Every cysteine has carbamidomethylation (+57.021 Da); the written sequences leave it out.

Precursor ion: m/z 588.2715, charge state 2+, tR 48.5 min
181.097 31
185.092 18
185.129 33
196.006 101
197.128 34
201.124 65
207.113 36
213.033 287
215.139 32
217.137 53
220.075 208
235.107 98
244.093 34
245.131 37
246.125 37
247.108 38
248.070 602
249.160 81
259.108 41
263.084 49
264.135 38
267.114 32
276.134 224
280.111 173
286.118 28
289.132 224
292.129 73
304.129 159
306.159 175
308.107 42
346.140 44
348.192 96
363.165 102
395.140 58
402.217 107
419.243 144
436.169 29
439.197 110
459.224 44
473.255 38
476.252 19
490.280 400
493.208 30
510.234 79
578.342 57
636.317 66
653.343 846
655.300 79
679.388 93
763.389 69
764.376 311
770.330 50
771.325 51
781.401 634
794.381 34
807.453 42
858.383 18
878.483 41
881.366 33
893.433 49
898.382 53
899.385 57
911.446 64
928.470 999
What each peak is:
  306.159 y2
  419.243 y3
  490.280 y4
  653.343 y5
  781.401 y6
  928.470 y7
  248.070 b2
  395.140 b3
  289.132 y2-NH3
  402.217 y3-NH3
  473.255 y4-NH3
  636.317 y5-NH3
  764.376 y6-NH3
  911.446 y7-NH3
  220.075 a2
  185.129 AL internal
  207.113 YA-CO internal
  217.137 LM-CO internal
  235.107 YA internal
  245.131 LM internal
  264.135 QY-CO internal
  276.134 FQ internal
  280.111 CF-CO internal
  292.129 QY internal
  308.107 CF internal
  348.192 YAL internal
  363.165 QYA internal
  439.197 FQY internal
  476.252 QYAL internal
  510.234 FQYA internal
Likeliest peptide: SCFQYALMR 99%
Mods: only the fixed ones | Theoretical neutral mass: 1174.5263 Da | Precursor error: +1.8 ppm | Share of listed intensity explained: 76%

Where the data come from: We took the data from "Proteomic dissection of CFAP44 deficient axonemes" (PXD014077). This sample is of Leishmania mexicana MHOM/GT/2001/U1103 origin. Sample details: strain: MHOM/GT/2001/U1103 Cas9 T7; material: flagellar skeletons (axonemes) of promastigotes; genotype: parental (Cas9 T7); extract: detergent- and salt-insoluble flagellar skeleton fraction. Peptides were generated by digestion with trypsin. Acquired on Q Exactive with HCD.